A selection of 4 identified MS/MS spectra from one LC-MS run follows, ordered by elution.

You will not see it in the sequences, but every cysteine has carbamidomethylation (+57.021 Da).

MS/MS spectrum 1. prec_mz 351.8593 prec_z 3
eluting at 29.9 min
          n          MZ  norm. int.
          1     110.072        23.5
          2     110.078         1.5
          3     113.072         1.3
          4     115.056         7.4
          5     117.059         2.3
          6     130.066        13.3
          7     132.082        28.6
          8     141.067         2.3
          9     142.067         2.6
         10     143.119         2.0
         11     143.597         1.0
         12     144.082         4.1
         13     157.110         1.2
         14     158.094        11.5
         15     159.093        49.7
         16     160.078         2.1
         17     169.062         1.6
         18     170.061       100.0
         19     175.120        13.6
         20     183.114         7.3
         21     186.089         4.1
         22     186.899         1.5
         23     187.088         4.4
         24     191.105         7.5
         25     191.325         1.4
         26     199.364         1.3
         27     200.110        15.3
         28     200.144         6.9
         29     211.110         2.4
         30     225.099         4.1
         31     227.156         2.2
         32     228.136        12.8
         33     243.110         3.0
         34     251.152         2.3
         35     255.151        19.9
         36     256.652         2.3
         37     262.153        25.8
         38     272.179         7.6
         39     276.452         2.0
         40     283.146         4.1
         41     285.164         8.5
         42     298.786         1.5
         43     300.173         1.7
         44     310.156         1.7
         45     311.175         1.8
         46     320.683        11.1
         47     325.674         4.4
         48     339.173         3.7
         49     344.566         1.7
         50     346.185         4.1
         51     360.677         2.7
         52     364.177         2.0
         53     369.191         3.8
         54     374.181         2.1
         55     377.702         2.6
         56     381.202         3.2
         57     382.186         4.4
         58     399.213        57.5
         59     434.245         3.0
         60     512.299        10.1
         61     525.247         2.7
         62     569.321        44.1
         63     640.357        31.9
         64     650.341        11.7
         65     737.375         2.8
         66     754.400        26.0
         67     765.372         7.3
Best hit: WLNAGIHSR (99%)
Assigned peaks:
- 399.213: y3
- 159.093: immonium W
- 569.321: y5
- 640.357: y6
- 754.400: y7
- 262.153: y2
- 110.072: immonium H
- 200.110: y3++
- 175.120: y1
- 228.136: internal-LN
- 158.094: y1-NH3
- 320.683: y6++
- 512.299: y4
- 285.164: y5++
- 272.179: a2
- 191.105: y3-H2O++
- 382.186: y3-NH3
- 225.099: internal-HS
- 186.089: internal-NA
- 346.185: prec-NH3+++
- 369.191: y7-NH3++
- 381.202: y3-H2O
- 434.245: y8++
- 243.110: internal-NAG
- 737.375: y7-NH3
- 525.247: b5-NH3
- 377.702: y7++
- 251.152: internal-IH
- 256.652: y4++
- 300.173: b2
- 157.110: y1-H2O

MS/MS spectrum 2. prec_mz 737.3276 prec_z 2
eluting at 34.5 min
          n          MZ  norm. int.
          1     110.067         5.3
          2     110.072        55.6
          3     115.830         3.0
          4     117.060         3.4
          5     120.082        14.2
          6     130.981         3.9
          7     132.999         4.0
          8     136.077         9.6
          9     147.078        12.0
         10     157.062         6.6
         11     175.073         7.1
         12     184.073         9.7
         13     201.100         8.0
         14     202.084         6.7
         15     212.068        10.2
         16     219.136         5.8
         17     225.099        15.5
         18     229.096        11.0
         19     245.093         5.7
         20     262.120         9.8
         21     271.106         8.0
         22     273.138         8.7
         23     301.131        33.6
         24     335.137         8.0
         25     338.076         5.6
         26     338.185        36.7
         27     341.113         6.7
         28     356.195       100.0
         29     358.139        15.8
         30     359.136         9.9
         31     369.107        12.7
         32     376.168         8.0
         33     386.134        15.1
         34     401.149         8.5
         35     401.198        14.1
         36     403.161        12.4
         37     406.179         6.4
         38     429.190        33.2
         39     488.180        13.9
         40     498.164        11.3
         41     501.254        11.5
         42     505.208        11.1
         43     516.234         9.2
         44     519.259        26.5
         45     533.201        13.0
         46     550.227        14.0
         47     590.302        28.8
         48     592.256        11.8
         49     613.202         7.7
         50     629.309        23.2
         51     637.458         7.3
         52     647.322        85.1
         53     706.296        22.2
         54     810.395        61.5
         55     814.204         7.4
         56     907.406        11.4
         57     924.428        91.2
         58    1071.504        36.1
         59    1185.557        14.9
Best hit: SSNNFNYGAYHSL (99%)
Assigned peaks:
- 356.195: y3
- 924.428: y8
- 647.322: y6
- 810.395: y7
- 110.072: immonium H
- 338.185: y3-H2O
- 1071.504: y9
- 301.131: internal-YH
- 429.190: internal-GAYH
- 590.302: y5
- 519.259: y4
- 629.309: y6-H2O
- 225.099: internal-HS
- 386.134: b4-NH3
- 1185.557: y10
- 120.082: immonium F
- 550.227: b5
- 533.201: b5-NH3
- 403.161: b4
- 147.078: a2
- 501.254: y4-H2O
- 907.406: y8-NH3
- 229.096: internal-NN
- 262.120: internal-NF
- 184.073: internal-SN-H2O
- 136.077: immonium Y
- 273.138: internal-YH-CO
- 335.137: internal-NYG
- 271.106: b3-H2O
- 376.168: internal-NNF
- 201.100: internal-NN-CO
- 175.073: b2
- 202.084: internal-SN
- 157.062: b2-H2O
- 219.136: y2

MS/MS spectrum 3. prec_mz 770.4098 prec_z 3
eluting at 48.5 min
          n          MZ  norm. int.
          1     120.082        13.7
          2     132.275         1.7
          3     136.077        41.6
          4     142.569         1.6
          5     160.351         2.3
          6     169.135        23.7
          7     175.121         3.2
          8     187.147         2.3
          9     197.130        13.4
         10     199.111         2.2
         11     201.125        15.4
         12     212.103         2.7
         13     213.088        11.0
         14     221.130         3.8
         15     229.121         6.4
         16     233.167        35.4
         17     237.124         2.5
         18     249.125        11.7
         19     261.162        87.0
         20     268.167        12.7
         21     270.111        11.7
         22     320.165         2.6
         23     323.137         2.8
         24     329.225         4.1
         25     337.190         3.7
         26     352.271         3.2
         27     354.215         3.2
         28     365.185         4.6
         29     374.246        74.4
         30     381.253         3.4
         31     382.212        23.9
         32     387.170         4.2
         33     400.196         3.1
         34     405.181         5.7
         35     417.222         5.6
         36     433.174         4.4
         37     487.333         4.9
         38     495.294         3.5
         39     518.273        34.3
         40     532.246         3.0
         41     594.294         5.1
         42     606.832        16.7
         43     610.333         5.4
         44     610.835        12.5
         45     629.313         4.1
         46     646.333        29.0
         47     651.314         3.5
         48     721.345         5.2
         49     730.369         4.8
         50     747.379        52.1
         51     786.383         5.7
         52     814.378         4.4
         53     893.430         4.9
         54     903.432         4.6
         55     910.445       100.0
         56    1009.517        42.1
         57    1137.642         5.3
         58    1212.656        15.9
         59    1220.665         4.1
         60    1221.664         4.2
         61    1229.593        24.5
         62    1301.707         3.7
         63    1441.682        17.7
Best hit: IFLLPVANPDGYVYTQTQNR (99%)
Assigned peaks:
- 910.445: y7
- 261.162: b2
- 374.246: b3
- 747.379: y6
- 1009.517: y8
- 136.077: immonium Y
- 233.167: a2
- 518.273: y4
- 646.333: y5
- 1229.593: y10
- 382.212: internal-PVAN
- 169.135: internal-PV-CO
- 1441.682: y12
- 120.082: immonium F
- 197.130: internal-PV
- 268.167: internal-PVA
- 270.111: internal-PDG
- 213.088: internal-PD
- 417.222: y3
- 1137.642: b11
- 721.345: y12++
- 594.294: internal-PVANPD
- 487.333: b4
- 893.430: y7-NH3
- 903.432: y16-NH3++
- 365.185: y6-H2O++
- 433.174: internal-PDGY
- 629.313: y5-NH3
- 381.253: internal-LPVA
- 175.121: y1
- 400.196: y3-NH3
- 532.246: internal-PDGYV
- 212.103: internal-NP
- 320.165: internal-GYV

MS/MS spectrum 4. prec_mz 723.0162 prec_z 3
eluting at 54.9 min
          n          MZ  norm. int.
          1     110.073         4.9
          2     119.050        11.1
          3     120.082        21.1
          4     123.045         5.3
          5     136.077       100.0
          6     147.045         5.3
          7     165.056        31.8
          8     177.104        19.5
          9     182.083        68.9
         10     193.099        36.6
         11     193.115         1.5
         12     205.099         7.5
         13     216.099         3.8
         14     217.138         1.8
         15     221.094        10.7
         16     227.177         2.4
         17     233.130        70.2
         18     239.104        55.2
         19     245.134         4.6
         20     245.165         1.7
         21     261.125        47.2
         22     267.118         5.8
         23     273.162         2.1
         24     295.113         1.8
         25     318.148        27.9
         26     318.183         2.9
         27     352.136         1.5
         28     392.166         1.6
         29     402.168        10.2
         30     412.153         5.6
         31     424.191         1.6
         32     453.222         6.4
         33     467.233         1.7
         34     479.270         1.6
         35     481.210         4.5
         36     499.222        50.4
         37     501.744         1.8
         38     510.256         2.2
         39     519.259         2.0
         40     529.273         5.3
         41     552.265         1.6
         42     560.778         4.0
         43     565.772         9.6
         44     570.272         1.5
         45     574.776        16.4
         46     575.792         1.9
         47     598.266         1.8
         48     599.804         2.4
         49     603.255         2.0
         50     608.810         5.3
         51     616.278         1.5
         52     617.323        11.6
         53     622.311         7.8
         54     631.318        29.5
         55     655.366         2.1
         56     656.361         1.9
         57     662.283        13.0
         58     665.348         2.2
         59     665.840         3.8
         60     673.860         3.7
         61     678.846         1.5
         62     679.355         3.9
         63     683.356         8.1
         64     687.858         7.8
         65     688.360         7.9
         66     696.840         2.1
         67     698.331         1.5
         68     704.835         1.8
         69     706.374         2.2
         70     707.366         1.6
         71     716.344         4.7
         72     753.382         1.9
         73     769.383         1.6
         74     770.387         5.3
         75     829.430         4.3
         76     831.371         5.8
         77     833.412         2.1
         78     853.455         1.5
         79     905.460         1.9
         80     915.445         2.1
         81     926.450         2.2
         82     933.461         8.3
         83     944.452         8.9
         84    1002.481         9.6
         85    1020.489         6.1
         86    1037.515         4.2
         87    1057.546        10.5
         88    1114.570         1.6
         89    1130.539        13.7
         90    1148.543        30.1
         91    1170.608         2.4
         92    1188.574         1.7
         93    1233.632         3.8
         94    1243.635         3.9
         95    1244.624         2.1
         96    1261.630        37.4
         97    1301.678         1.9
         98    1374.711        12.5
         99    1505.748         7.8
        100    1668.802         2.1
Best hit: GFIDLHSYSQLLMYPYGY (99%)
Assigned peaks:
- 136.077: immonium Y
- 233.130: internal-YP-CO
- 182.083: y1
- 239.104: y2
- 499.222: y4
- 261.125: internal-YP
- 1261.630: b11
- 1148.543: b10
- 631.318: b11++
- 318.148: internal-PYG
- 120.082: immonium F
- 177.104: a2
- 574.776: b10++
- 1130.539: b10-H2O
- 662.283: y5
- 1374.711: b12
- 221.094: y2-H2O
- 402.168: y3
- 565.772: b10-H2O++
- 1002.481: b9-H2O
- 933.461: b8
- 683.356: b6
- 688.360: b12++ iso1
- 687.858: b12++
- 1505.748: b13
- 622.311: b11-H2O++
- 205.099: b2
- 1020.489: b9
- 267.118: internal-MY-CO
- 770.387: b7
- 110.073: immonium H
- 245.134: internal-LM
- 481.210: y4-H2O
- 216.099: internal-SQ
- 1233.632: a11
- 318.183: b3
- 227.177: internal-LL
- 665.348: b6-H2O
- 915.445: b8-H2O
- 753.382: b13++
- 905.460: a8
- 501.744: b9-H2O++
- 217.138: internal-LM-CO
- 295.113: internal-MY
- 467.233: b8++
- 392.166: internal-MYP
- 424.191: internal-YPY

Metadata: The sample was prepared from Homo sapiens. Fragmentation technique: HCD.